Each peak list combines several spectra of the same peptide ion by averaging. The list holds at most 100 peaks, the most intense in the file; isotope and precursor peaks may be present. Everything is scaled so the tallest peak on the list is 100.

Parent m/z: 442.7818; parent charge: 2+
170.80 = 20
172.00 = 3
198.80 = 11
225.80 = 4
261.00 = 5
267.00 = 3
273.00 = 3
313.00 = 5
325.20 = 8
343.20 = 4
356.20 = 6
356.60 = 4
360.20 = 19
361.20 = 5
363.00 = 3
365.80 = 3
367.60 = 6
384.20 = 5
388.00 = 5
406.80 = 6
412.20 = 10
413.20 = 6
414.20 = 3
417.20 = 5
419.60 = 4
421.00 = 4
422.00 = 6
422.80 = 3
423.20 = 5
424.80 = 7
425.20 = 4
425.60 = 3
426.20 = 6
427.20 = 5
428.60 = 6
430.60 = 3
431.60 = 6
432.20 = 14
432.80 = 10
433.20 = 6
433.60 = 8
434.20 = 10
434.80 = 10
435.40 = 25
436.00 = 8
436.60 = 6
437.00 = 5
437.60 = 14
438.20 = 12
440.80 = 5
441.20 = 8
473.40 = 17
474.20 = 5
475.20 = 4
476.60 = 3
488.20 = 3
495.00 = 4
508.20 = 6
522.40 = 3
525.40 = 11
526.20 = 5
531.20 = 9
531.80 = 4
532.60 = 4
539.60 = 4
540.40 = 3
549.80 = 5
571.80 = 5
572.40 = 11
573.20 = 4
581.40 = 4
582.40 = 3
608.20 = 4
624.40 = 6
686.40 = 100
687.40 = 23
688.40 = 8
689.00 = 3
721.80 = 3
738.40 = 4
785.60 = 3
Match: VVNVLVNK (0.99)
Bonds covered: 6 of 7
Order not fixed by the main ion series: none
Interpreted peaks:
m/z 360.20: y3
m/z 473.40: y4
m/z 572.40: y5
m/z 686.40: y6
m/z 412.20: b4
m/z 525.40: b5
m/z 624.40: b6
m/z 738.40: b7
m/z 343.20: y3-NH3
m/z 361.20: y3 isotope
m/z 474.20: y4 isotope
m/z 687.40: y6 isotope

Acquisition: Sample from Danio rerio. The technique used to fragment the peptides was CID. Fragment m/z values are accurate only to about 0.5.